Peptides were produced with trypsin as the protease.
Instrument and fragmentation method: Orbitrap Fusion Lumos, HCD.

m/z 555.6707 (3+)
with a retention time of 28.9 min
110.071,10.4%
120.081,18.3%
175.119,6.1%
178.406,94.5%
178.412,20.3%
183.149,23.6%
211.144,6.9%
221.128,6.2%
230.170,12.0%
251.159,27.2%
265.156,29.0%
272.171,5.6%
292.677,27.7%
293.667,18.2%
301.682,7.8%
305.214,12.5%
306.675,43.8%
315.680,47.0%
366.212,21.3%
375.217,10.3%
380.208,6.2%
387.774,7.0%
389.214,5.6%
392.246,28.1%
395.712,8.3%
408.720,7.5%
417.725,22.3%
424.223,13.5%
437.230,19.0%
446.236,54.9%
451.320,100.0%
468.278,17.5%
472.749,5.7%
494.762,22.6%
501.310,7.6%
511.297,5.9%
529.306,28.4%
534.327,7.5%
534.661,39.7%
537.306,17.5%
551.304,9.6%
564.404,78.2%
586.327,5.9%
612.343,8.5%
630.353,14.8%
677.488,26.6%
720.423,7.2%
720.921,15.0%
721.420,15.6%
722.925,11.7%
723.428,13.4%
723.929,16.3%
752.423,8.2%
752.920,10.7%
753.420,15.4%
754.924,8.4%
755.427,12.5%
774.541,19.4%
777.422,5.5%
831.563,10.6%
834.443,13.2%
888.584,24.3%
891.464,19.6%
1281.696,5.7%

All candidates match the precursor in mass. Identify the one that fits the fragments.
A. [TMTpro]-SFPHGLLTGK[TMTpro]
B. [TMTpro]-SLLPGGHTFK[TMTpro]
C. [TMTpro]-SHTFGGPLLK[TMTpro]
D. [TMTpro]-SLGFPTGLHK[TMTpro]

Answer C: [TMTpro]-SHTFGGPLLK[TMTpro].

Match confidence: very high
Assignments:
  451.320 y1
  564.404 y2
  677.488 y3
  774.541 y4
  387.774 y4²⁺
  831.563 y5
  888.584 y6
  392.246 b1
  529.306 b2
  265.156 b2²⁺
  630.353 b3
  315.680 b3²⁺
  777.422 b4
  389.214 b4²⁺
  834.443 b5
  417.725 b5²⁺
  891.464 b6
  446.236 b6²⁺
  494.762 b7²⁺
  551.304 b8²⁺
  511.297 b2-H2O
  612.343 b3-H2O
  306.675 b3-H2O²⁺
  380.208 b4-H2O²⁺
  408.720 b5-H2O²⁺
  437.230 b6-H2O²⁺
  501.310 a2
  183.149 int PL-CO
  211.144 int PL
  110.071 imm. H
  120.081 imm. F
  305.214 tag ion